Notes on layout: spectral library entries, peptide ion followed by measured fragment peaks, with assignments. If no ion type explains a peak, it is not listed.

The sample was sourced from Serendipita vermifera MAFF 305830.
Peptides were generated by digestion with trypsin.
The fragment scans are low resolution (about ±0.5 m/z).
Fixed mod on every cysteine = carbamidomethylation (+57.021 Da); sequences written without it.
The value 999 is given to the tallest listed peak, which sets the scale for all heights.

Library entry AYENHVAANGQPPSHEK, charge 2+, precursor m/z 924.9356
500.42:56 (y4), 587.42:51 (a5), 597.43:88 (y5), 615.31:109 (b5), 676.45:379 (y6-H2O), 677.46:88 (y6-H2O 13C), 686.43:227 (a6 or y13(2+)), 694.40:999 (y6),
695.43:432 (y6 13C), 697.48:71 (b6-NH3), 714.36:487 (b6), 715.50:169 (b6 13C), 767.58:53 (b7-H2O), 785.25:186 (b7), 805.54:162 (y7-NH3), 839.30:82 (b8-NH3),
856.68:223 (b8), 857.57:70 (b8 13C), 861.39:170 (y8-H2O), 879.31:353 (y8), 880.47:226 (y8 13C), 916.21:317 (p-H2O(2+)), 970.43:95 (b9), 993.37:140 (y9),
1027.61:47 (b10), 1046.54:51 (y10-H2O), 1064.56:126 (y10), 1065.70:80 (y10 13C), 1118.53:136 (y11-NH3), 1135.44:516 (y11), 1138.54:273 (b11-NH3), 1139.53:214 (b11-NH3 13C),
1155.63:898 (b11), 1156.65:396 (b11 13C), 1235.57:137 (b12-NH3)
Estimated confidence: high

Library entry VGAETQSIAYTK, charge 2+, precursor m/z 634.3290
248.29:131 (y2), 411.29:67 (y3), 430.23:42 (a5), 440.34:44 (b5-H2O), 482.26:389 (y4), 483.42:94 (y4 13C), 520.76:57 (y9(2+)), 547.29:208 (y10-H2O(2+)),
586.14:76 (b6), 595.32:96 (y5), 596.36:42 (y5 13C), 625.67:999 (p-H2O(2+)), 682.18:114 (y6), 810.55:163 (y7), 911.36:257 (y8), 1002.55:91 (b10-H2O),
1020.58:42 (b10), 1040.48:80 (y9)
Estimated confidence: high

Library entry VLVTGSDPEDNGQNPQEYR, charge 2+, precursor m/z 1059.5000
467.43:90 (y3), 595.59:59 (y4), 672.33:62 (b7), 692.40:847 (y5), 723.98:283 (y12(2+)), 806.38:430 (y6), 853.47:131 (y15(2+)), 904.12:999 (y16(2+)),
953.55:505 (y17(2+)), 1013.75:219 (b10), 1105.65:314 (y9), 1106.67:231 (y9 13C), 1426.50:199 (b14), 1446.57:402 (y12), 1447.65:67 (y12 13C), 1561.85:71 (y13),
1651.72:72 (b16)
Estimated confidence: high